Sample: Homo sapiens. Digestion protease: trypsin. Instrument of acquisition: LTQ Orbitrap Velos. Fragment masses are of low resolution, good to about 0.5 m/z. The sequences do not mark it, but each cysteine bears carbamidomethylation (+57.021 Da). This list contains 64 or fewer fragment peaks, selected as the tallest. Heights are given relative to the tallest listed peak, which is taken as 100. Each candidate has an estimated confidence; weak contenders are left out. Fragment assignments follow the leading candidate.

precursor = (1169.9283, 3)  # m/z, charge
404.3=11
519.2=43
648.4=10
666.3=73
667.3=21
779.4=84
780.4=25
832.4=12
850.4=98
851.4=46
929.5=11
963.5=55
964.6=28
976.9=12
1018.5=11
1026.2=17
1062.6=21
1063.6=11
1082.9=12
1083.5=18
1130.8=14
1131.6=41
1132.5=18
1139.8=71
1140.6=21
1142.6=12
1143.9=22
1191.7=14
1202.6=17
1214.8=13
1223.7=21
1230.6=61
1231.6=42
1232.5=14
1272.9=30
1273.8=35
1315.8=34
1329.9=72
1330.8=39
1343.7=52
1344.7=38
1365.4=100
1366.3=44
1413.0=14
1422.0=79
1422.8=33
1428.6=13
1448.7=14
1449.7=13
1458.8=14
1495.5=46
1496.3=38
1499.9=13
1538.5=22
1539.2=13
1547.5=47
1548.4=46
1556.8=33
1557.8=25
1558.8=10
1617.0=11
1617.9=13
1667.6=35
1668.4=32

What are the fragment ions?
404.3 is y3 +QTR | 519.2 is y4 +D | 666.3 is y5 +F | 779.4 is y6 +L | 850.4 is y7 +A | 963.5 is y8 +I | 1062.6 is y9 +V | 1191.7 is y10 +E | 1448.7 is y12 +QE | 976.9 is y16^2 | 1026.2 is y17^2 +V | 1082.9 is y18^2 +N | 1139.8 is y19^2 +L | 1547.5 is y26^2 | 1018.5 is b9 | 1131.6 is b10 +L | 1230.6 is b11 +V | 1343.7 is b12 +L | 1556.8 is b14 +NV | 1223.7 is b21^2 | 1329.9 is b23^2 +VI | 1365.4 is b24^2 +A | 1422.0 is b25^2 +L | 1495.5 is b26^2 +F | 1617.0 is b28^2 +DQ | 1667.6 is b29^2 +T | 648.4 is y5-18 | 832.4 is y7-18 | 1130.8 is y19-18^2 | 1214.8 is b21-18^2 | 1413.0 is b25-18^2 | 667.3 is y5+i | 780.4 is y6+i | 851.4 is y7+i | 964.6 is y8+i | 1063.6 is y9+i | 1132.5 is b10+i | 1231.6 is b11+i | 1344.7 is b12+i | 1449.7 is y12+i | 1557.8 is b14+i

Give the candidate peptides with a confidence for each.
VSDIPQYSQLVLNVCETLQEEVIALFDQTR
Match probability: 0.99
Close rivals: -

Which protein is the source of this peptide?
Nucleoporin NUP188 (NUP188, Q5SRE5), residues 1221 to 1250.

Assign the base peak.
At m/z 1365.4 the ion is b24^2, which denotes the first 24 residues (VSDIPQYSQLVLNVCETLQEEVIA), charge 2+.